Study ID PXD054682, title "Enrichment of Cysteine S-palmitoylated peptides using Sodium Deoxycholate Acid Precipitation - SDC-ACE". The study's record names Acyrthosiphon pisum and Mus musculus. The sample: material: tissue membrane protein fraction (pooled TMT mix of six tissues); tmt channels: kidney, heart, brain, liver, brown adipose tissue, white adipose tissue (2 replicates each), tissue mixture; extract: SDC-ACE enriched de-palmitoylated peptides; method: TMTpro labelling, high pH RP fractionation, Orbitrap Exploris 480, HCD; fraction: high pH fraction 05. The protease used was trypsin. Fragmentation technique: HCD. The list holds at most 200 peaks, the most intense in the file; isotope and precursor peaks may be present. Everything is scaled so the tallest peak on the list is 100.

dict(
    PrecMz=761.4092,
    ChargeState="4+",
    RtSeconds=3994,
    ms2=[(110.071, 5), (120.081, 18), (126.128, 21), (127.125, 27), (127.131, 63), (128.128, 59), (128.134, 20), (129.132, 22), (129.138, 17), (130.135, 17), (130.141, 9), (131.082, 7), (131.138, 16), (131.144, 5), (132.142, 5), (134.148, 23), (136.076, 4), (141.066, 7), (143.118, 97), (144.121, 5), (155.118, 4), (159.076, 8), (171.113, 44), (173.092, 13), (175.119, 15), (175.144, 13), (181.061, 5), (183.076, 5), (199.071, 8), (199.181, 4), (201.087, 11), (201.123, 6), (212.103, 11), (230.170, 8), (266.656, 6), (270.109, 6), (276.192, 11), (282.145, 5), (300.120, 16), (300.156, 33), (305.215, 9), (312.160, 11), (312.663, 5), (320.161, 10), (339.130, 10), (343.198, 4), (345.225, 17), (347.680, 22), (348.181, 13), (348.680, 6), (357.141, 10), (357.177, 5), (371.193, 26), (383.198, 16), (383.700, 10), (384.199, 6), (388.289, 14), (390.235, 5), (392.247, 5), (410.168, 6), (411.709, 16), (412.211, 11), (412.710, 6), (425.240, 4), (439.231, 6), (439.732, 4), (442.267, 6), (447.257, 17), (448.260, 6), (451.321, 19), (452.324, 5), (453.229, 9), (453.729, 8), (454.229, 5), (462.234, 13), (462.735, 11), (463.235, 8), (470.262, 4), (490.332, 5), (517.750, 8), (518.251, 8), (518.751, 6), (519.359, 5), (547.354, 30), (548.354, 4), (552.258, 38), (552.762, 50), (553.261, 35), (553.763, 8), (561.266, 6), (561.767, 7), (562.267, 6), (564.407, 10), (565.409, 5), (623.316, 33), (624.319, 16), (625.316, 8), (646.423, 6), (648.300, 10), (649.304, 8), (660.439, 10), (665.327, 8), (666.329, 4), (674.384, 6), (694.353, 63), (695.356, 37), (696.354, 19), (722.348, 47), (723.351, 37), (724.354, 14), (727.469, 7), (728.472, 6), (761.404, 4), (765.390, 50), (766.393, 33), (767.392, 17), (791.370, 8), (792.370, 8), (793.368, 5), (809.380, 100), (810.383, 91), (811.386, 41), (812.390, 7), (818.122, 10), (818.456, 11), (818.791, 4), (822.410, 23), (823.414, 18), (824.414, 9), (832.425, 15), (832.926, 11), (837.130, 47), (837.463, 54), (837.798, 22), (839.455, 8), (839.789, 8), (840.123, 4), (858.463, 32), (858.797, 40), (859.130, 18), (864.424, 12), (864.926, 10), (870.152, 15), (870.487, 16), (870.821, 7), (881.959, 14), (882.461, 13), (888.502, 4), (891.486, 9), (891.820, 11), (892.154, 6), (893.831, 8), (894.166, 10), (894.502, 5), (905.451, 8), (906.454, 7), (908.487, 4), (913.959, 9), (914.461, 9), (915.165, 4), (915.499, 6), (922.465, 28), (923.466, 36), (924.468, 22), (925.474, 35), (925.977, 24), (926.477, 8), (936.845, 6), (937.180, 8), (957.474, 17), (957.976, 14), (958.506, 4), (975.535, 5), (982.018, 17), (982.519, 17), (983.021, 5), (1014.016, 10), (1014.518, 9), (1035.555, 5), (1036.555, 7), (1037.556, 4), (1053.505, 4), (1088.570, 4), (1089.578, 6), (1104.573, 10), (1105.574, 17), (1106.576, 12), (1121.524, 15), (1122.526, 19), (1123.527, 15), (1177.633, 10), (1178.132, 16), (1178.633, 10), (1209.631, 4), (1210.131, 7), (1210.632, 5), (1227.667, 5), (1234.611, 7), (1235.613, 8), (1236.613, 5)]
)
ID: GIEAVGGK[+304.2071]LSVTATRENM[+15.9949]AYTVEGIR [probable, 90%]
Elemental formula: C124[13C]7H221N35[15N]2O43S
Calculated monoisotopic mass: 3041.6140 Da
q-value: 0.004
Species: Mus musculus
Observed mass: 3041.608 Da
Order not shown by the fragments: G1-I2, G7-K8, T12-M18, A19-Y20, T21-E23, G24-I25
Annotated peaks: 175.119 -> y1, 345.225 -> y3, 674.384 -> y6, 908.487 -> y8, 864.424 -> y15++, 913.959 -> y16++, 957.474 -> y17++, 1014.016 -> y18++, 839.455 -> y20+++, 858.463 -> y21+++, 891.486 -> y22+++, 915.165 -> y23+++, 171.113 -> b2, 300.156 -> b3, 371.193 -> b4, 470.262 -> b5, 1234.611 -> y11-CH4SO, 832.425 -> y15-CH4SO++, 881.959 -> y16-CH4SO++, 905.451 -> y16-NH3++, 925.474 -> y17-CH4SO++, 982.018 -> y18-CH4SO++, 282.145 -> b3-H2O, 143.118 -> a2, 343.198 -> a4, 442.267 -> a5, 357.177 -> internal EAVG, 547.354 -> internal GGK[+304.2071], 646.423 -> internal VGGK[+304.2071], 660.439 -> internal GGK[+304.2071]L, 136.076 -> immonium Y, 305.215 -> cleaved tag, 126.128 -> reporter, 127.125 -> reporter, 127.131 -> reporter, 128.128 -> reporter, 128.134 -> reporter, 129.132 -> reporter, 129.138 -> reporter, 130.135 -> reporter, 130.141 -> reporter, 131.138 -> reporter, 131.144 -> reporter, 132.142 -> reporter, 134.148 -> reporter, 144.121 -> a2 isotope, 548.354 -> internal GGK[+304.2071] isotope, 832.926 -> y15-CH4SO++ isotope, 839.789 -> y20+++ isotope, 840.123 -> y20+++ 2nd isotope, 858.797 -> y21+++ isotope, 859.130 -> y21+++ 2nd isotope, 864.926 -> y15++ isotope, 882.461 -> y16-CH4SO++ isotope, 891.820 -> y22+++ isotope, 892.154 -> y22+++ 2nd isotope, 914.461 -> y16++ isotope, 915.499 -> y23+++ isotope, 925.977 -> y17-CH4SO++ isotope, 926.477 -> y17-CH4SO++ 2nd isotope, 957.976 -> y17++ isotope, 982.519 -> y18-CH4SO++ isotope, 983.021 -> y18-CH4SO++ 2nd isotope, 1014.518 -> y18++ isotope, 1235.613 -> y11-CH4SO isotope, 1236.613 -> y11-CH4SO 2nd isotope